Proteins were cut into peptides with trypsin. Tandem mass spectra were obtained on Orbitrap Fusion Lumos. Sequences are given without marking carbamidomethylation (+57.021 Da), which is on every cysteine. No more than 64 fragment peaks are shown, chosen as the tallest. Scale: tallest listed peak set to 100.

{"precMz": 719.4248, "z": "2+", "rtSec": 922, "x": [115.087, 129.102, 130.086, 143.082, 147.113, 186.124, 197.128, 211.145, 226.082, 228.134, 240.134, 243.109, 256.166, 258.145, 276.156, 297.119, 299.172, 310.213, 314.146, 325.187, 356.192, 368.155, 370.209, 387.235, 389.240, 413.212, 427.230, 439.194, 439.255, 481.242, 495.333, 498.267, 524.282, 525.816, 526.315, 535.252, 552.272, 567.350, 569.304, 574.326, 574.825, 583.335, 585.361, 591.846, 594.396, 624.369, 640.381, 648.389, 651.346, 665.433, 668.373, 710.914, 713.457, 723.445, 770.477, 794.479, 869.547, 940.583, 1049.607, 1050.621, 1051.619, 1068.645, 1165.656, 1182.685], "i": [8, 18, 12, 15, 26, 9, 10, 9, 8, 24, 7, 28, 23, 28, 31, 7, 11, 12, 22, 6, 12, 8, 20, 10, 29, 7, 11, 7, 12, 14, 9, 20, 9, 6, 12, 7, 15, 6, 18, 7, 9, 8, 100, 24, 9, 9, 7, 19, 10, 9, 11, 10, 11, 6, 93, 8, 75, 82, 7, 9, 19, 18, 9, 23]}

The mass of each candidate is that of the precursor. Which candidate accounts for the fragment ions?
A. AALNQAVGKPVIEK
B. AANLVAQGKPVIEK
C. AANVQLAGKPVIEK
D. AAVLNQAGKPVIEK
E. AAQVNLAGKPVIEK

AALNQAVGKPVIEK, listed as A.

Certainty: 0.99
Peak identities: 115.087: a2 | 129.102: y1-H2O | 130.086: y1-NH3 | 143.082: b2 | 147.113: y1 | 186.124: int GK | 197.128: int PV | 228.134: int LN | 243.109: int NQ | 256.166: b3 | 258.145: y2-H2O | 276.156: y2 | 299.172: int ALN | 310.213: int PVI | 314.146: int NQA | 356.192: int LNQ | 370.209: b4 | 389.240: y3 | 413.212: int NQAV | 427.230: int ALNQ | 439.255: int PVIE | 481.242: b5-NH3 | 498.267: b5 | 525.816: y10-H2O++ | 526.315: y10-NH3++ | 567.350: y5-H2O | 569.304: b6 | 583.335: y11-NH3++ | 585.361: y5 | 591.846: y11++ | 640.381: a7 | 648.389: y12++ | 651.346: b7-NH3 | 668.373: b7 | 710.914: p-NH3++ | 713.457: y6 | 770.477: y7 | 869.547: y8 | 940.583: y9 | 1049.607: b11 | 1051.619: y10-NH3 | 1068.645: y10 | 1165.656: y11-NH3 | 1182.685: y11